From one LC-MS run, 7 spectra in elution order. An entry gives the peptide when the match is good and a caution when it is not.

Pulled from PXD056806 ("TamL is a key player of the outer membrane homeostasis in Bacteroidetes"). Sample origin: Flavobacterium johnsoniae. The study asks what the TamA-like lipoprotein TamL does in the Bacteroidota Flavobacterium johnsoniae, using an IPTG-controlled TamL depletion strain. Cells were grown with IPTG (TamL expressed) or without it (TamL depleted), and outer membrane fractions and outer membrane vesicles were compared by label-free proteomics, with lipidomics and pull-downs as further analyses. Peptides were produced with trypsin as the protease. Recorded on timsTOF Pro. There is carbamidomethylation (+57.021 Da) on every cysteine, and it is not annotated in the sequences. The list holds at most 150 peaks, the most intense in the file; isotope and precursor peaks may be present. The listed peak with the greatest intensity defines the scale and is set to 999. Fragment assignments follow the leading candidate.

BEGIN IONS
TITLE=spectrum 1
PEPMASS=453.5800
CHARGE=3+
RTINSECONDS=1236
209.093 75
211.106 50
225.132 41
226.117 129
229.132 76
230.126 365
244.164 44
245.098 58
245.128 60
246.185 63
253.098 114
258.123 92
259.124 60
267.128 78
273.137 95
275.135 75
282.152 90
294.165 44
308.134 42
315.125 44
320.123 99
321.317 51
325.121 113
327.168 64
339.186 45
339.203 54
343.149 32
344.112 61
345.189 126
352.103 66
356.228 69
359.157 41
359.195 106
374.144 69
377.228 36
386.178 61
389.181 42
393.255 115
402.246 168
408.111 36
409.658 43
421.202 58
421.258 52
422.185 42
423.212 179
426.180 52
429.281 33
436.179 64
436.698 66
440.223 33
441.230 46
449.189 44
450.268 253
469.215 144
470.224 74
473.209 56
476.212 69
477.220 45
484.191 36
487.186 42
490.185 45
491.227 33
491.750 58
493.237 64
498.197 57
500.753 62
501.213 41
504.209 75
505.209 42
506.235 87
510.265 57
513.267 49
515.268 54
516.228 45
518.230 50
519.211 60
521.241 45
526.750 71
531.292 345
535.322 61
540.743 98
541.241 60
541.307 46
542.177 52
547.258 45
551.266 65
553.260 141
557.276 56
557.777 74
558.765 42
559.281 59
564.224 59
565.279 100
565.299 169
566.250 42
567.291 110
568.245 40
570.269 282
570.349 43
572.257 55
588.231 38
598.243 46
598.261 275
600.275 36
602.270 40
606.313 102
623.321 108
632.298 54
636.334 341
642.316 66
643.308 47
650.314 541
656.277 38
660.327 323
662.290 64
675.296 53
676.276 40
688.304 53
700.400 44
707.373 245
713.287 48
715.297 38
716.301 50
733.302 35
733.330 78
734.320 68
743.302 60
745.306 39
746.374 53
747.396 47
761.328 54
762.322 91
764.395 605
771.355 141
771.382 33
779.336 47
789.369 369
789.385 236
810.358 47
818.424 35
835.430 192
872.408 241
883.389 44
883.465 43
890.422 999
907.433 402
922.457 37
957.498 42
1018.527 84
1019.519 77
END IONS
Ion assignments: [(402.246, "y3+ +LNR"), (531.292, "y4+ +E"), (660.327, "y5+ +E"), (789.369, "y6+ +E"), (890.422, "y7+ +T"), (1018.527, "y8+ +K"), (623.321, "y10++ +LN"), (957.498, "b8+"), (642.316, "y5-H2O+"), (643.308, "y5-NH3+"), (771.355, "y6-H2O+"), (386.178, "y6-H2O++"), (872.408, "y7-H2O+"), (500.753, "y8-H2O++"), (557.777, "y9-H2O++"), (356.228, "int(LNK)"), (359.195, "int(KTE)")]
Candidates:
* LLNKTEEELNR, 0.99
Precursor error: -1.4 ppm | Taxon: Flavobacterium johnsoniae | Precursor neutral mass: 1357.718 Da

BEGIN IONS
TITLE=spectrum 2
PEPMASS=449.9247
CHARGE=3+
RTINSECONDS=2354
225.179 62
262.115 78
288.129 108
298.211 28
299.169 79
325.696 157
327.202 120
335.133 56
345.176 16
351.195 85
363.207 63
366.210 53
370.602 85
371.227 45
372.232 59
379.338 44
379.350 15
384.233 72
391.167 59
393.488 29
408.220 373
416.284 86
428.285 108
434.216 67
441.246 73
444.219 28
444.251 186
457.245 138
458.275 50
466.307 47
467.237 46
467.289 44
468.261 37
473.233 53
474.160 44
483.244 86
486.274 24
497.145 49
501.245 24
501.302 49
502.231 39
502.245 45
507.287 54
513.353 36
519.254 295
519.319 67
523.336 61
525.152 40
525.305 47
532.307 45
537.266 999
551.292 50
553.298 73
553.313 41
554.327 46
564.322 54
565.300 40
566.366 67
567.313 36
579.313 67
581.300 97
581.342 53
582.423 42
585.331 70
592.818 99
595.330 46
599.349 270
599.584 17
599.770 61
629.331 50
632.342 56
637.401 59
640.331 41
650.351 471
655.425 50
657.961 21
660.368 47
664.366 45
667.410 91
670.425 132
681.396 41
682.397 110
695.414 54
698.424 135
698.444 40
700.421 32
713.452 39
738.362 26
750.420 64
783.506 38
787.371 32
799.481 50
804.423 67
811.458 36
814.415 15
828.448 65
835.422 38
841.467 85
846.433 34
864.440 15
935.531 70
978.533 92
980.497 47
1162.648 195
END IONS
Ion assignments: [(351.195, "y3+ +FGK"), (408.220, "y4+ +G"), (537.266, "y5+ +E"), (650.351, "y6+ +I"), (864.440, "y8+ +DV"), (553.313, "y10++ +KI"), (599.349, "b5+"), (698.424, "b6+ +V"), (519.254, "y5-H2O+"), (632.342, "y6-H2O+"), (366.210, "y7-H2O++"), (846.433, "y8-H2O+"), (466.307, "b4-H2O+"), (467.289, "b4-NH3+"), (581.342, "b5-H2O+"), (681.396, "b6-NH3+"), (592.818, "b11-NH3++"), (670.425, "a6+"), (444.251, "precursor-NH3+++")]
Candidates:
* KNKIDVIEGFGK, 0.90
Precursor error: -2.6 ppm | Precursor neutral mass: 1346.752 Da

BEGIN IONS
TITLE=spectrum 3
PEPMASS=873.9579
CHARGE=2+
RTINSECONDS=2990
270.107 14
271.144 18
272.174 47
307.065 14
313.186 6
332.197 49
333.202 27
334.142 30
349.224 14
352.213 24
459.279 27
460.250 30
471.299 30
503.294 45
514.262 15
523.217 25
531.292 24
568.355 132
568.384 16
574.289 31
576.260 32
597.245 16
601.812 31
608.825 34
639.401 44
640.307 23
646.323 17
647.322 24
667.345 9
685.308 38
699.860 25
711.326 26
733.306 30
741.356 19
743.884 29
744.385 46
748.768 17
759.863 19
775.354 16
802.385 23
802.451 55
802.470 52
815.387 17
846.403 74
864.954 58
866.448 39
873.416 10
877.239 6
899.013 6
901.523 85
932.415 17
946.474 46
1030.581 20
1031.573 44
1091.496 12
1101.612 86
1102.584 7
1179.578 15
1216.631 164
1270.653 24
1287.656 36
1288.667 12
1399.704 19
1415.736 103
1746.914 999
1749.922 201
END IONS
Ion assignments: [(272.174, "y2+ +PR"), (471.299, "y4+ +AK"), (568.355, "y5+ +P"), (639.401, "y6+ +A"), (802.451, "y7+ +Y"), (901.523, "y8+ +V"), (1030.581, "y9+ +E"), (1101.612, "y10+ +A"), (1216.631, "y11+ +D"), (608.825, "y11++"), (1287.656, "y12+ +A"), (1415.736, "y13+ +Q"), (743.884, "y14++ +A"), (332.197, "b3+ +FLA"), (460.250, "b4+ +Q"), (531.292, "b5+ +A"), (646.323, "b6+ +D"), (846.403, "b8+ +AE"), (1179.578, "b11+ +VYA"), (1270.653, "y12-NH3+"), (699.860, "y13-NH3++"), (514.262, "b5-NH3+"), (1091.496, "b10-NH3+"), (503.294, "a5+"), (864.954, "precursor-H2O++"), (1746.914, "precursor+"), (313.186, "int(LAQ)"), (744.385, "y14++ M+1"), (1288.667, "y12+ M+1")]
Candidates:
* FLAQADAEVYAPAKPR, 0.99
Precursor error: -5.0 ppm | Taxon: Flavobacterium johnsoniae | Precursor neutral mass: 1745.901 Da

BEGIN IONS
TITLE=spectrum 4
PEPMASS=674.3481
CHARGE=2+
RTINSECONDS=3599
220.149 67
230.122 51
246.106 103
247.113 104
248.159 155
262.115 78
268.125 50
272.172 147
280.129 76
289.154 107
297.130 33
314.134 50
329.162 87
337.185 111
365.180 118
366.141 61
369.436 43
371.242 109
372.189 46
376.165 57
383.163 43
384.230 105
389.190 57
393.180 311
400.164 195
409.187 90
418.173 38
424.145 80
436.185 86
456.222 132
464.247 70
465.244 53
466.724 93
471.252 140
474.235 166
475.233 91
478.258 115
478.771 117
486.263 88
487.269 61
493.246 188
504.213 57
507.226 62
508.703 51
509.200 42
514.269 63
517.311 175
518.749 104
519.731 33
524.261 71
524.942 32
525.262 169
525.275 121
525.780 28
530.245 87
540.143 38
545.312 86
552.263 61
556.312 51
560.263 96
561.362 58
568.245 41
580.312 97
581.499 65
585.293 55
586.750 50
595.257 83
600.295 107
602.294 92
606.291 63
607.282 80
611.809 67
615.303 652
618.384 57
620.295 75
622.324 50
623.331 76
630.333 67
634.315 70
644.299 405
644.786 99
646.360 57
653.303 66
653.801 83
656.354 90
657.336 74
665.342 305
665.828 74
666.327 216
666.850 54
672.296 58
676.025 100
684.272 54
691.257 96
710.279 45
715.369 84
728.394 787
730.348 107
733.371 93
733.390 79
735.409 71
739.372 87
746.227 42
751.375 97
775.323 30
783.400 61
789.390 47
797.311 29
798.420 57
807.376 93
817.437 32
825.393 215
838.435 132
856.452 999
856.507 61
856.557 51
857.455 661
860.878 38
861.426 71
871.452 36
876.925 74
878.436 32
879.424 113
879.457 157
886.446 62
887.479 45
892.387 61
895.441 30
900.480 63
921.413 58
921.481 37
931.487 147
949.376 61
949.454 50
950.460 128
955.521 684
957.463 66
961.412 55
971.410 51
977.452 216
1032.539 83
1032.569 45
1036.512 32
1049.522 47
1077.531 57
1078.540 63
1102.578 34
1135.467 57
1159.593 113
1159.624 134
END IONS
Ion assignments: [(272.172, "y2+ +PR"), (371.242, "y3+ +V"), (486.263, "y4+ +D"), (615.303, "y5+ +E"), (728.394, "y6+ +L"), (856.452, "y7+ +Q"), (955.521, "y8+ +V"), (478.258, "y8++"), (1102.578, "y9+ +F"), (1159.624, "y10+ +G"), (580.312, "y10++"), (246.106, "b3+ +STG"), (393.180, "b4+ +F"), (620.295, "b6+ +VQ"), (733.390, "b7+ +L"), (977.452, "b9+ +ED"), (838.435, "y7-H2O+"), (622.324, "y11-NH3++"), (474.235, "b5-H2O+"), (602.294, "b6-H2O+"), (715.369, "b7-H2O+"), (365.180, "a4+"), (665.342, "precursor-H2O++"), (665.828, "precursor-NH3++"), (487.269, "y4+ M+1"), (857.455, "y7+ M+1")]
Candidates:
* STGFVQLEDVPR, 0.99
Precursor error: -1.0 ppm | Precursor neutral mass: 1346.682 Da

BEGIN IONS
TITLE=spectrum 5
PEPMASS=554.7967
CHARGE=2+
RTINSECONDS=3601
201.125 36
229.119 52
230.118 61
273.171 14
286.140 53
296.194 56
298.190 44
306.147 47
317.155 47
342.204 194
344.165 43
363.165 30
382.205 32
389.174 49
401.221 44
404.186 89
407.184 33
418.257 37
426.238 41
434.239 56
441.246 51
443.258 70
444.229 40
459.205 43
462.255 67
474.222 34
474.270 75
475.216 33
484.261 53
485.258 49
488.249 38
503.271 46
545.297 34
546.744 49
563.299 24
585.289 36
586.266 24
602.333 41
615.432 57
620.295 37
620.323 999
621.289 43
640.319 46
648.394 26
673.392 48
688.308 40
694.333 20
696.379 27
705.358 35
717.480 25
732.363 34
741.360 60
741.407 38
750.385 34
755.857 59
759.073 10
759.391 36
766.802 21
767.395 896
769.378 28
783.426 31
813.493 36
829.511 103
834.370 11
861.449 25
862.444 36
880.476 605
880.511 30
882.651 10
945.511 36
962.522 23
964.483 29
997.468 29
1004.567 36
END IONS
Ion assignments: [(462.255, "y4+"), (563.299, "y5+ +T"), (620.323, "y6+ +G"), (767.395, "y7+ +F"), (880.476, "y8+ +L"), (229.119, "b2+ +DL"), (342.204, "b3+ +L"), (545.297, "y5-H2O+"), (201.125, "a2+"), (306.147, "int(FGT)")]
Candidates:
* DLLFGTTVDK, 0.50
* DILFGTTVDK, 0.50
The I/L forms fit the peaks equally well.
Precursor neutral mass: 1107.579 Da

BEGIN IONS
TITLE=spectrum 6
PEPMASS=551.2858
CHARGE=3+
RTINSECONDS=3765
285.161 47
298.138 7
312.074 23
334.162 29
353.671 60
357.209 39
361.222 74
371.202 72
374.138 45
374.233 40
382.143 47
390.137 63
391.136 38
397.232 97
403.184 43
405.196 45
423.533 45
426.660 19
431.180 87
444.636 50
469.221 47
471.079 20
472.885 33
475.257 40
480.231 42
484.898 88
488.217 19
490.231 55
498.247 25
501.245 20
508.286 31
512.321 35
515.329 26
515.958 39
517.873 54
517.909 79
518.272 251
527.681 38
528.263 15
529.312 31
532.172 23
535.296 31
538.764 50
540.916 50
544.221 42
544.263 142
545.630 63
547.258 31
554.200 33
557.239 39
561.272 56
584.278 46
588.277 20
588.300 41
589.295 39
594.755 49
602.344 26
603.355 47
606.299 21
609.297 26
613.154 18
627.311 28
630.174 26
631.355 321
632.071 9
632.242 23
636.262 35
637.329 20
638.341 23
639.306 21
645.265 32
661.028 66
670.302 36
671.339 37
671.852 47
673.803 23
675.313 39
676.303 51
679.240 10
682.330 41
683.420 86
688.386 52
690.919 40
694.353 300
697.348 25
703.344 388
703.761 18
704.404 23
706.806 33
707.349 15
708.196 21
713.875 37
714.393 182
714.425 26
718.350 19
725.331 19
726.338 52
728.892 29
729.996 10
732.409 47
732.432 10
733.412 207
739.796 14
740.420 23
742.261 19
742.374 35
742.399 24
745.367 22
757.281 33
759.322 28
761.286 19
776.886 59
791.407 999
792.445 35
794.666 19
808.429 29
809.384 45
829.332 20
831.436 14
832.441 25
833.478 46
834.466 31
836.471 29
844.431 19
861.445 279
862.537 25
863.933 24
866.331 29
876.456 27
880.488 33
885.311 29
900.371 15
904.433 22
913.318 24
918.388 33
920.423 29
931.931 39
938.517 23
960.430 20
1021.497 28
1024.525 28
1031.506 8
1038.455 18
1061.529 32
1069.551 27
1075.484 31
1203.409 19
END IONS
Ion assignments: [(361.222, "y3+ +SVR"), (508.286, "y4+ +F"), (637.329, "y5+ +E"), (694.353, "y6+ +G"), (791.407, "y7+ +P"), (1021.497, "y9+ +TE"), (371.202, "b3+ +RVD"), (518.272, "b4+ +F"), (631.355, "b5+ +I"), (732.409, "b6+ +T"), (861.445, "b7+ +E"), (501.245, "b4-NH3+"), (714.393, "b6-H2O+"), (844.431, "b7-NH3+"), (475.257, "int(VDFI)")]
Candidates:
* RVDFITEPGEFSVR, 0.99
Precursor error: -0.6 ppm | Taxon: Flavobacterium johnsoniae | Precursor neutral mass: 1650.836 Da

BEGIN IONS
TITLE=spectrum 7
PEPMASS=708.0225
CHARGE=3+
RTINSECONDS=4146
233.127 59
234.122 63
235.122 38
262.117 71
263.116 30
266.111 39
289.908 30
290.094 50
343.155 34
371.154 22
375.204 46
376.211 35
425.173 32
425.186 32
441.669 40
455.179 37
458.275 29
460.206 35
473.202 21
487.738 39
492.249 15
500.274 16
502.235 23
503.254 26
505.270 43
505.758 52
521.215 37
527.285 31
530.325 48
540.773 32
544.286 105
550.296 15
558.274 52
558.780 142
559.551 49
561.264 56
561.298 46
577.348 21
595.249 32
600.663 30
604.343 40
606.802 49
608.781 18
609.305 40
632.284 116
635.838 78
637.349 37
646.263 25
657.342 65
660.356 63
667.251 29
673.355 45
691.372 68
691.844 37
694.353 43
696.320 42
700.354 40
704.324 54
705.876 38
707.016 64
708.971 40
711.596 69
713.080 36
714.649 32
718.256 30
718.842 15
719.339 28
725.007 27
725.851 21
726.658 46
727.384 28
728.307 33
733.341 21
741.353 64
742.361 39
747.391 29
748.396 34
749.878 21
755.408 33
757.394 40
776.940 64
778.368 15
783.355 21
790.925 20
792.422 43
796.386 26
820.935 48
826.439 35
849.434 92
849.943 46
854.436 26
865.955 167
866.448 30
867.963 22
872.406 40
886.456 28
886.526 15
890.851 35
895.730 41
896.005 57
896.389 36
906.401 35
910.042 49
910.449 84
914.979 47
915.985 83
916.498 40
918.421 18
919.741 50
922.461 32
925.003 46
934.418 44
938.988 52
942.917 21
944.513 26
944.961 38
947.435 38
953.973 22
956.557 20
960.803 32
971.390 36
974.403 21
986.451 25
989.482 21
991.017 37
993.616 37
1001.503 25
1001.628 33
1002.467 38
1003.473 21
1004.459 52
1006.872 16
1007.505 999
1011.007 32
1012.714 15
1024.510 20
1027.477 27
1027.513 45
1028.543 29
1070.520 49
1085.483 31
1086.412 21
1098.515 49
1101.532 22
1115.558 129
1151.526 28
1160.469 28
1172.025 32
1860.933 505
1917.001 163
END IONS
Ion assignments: [(747.391, "y6+"), (910.449, "y7+ +Y"), (1007.505, "y8+ +P"), (755.408, "y12++"), (849.434, "y14++ +ST"), (1860.933, "y15+ +Y"), (262.117, "b2+ +NF"), (425.186, "b3+ +Y"), (741.353, "b6+ +STK"), (1002.467, "b8+ +FN"), (1115.558, "b9+ +I"), (558.274, "b9++"), (606.802, "b10++ +P"), (989.482, "y8-H2O+"), (609.305, "y10-NH3++"), (922.461, "y15-NH3++"), (595.249, "b5-H2O+"), (1098.515, "b9-NH3+"), (234.122, "a2+"), (375.204, "int(FNI)"), (733.341, "int(PYEEIT)"), (742.361, "b6+ M+1"), (849.943, "y14++ M+1"), (1003.473, "b8+ M+1")]
Candidates:
* NFYSTKFNIPYEEITQK, 0.99
Precursor error: +1.8 ppm | Taxon: Flavobacterium johnsoniae | Precursor neutral mass: 2121.046 Da